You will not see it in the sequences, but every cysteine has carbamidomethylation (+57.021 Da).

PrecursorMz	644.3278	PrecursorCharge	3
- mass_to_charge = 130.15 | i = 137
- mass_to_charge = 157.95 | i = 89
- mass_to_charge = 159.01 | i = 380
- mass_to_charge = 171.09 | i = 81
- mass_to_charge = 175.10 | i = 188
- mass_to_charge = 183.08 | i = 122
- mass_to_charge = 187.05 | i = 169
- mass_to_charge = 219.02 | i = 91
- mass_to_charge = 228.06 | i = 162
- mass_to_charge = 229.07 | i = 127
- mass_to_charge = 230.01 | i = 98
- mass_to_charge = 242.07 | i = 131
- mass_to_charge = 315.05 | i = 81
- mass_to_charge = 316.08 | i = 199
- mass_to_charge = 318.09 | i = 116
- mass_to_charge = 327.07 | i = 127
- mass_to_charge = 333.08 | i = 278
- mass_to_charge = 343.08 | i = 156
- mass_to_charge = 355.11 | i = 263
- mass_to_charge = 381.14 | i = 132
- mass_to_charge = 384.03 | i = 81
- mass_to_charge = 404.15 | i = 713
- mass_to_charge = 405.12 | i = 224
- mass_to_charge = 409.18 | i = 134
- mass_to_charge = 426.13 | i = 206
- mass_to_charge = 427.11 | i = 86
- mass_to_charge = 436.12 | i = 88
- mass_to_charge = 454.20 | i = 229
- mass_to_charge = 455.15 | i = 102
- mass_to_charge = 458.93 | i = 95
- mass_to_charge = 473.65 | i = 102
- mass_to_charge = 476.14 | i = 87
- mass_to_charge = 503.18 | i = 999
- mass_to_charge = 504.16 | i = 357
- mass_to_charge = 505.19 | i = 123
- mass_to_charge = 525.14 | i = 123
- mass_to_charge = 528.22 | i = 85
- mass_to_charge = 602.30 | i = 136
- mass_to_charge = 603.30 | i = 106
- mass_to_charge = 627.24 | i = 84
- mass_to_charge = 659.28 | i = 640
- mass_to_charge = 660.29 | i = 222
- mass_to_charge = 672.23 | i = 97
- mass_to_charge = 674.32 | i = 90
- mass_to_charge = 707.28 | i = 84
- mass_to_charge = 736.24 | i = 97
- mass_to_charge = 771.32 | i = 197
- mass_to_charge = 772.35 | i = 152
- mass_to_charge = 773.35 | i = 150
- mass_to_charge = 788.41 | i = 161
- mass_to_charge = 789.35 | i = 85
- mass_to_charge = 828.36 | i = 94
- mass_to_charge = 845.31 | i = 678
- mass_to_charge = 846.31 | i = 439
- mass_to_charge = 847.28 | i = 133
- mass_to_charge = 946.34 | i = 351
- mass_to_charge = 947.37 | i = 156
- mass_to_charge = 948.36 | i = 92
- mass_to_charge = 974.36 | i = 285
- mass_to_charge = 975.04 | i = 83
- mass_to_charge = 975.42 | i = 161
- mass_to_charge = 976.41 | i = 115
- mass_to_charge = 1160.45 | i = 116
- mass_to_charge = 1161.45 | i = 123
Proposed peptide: SGPLVAM[Oxidation]VWEGEGVVASAR (almost certain, 99%)
Modifications: oxidation on M7
Molecular formula: C84H135N23O27S
Calculated mass: 1929.9618 Da
Precursor error: -0.1 ppm
Backbone bonds with an ion: 14 of 18
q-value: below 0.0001
Protein match: Nucleoside diphosphate kinase (ndk, Q116S1)
Taxon: Trichodesmium erythraeum
Precursor neutral mass: 1929.962 Da
Identified fragments:
159.01,immonium W
175.10,y1
228.06,y2-H2O
242.07,b3
315.05,y3-H2O
316.08,y3-NH3
327.07,a4
333.08,y3
355.11,b4
404.15,y4
405.12,y4 M+1
436.12,b5-H2O
454.20,b5
503.18,y5
504.16,y5 M+1
525.14,b6
602.30,y6
659.28,y7
660.29,y7 M+1
672.23,b7
771.32,b8
788.41,y8
789.35,y8 M+1
828.36,y9-NH3
845.31,y16++ or y9
974.36,y10
1160.45,y11

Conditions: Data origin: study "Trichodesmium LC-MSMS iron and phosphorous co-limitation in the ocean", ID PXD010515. Biological source: Trichodesmium erythraeum IMS101. Conditions of this sample: strain: IMS101. Digest: trypsin. Measured on Orbitrap Fusion. The fragment scans are low resolution (about ±0.5 m/z).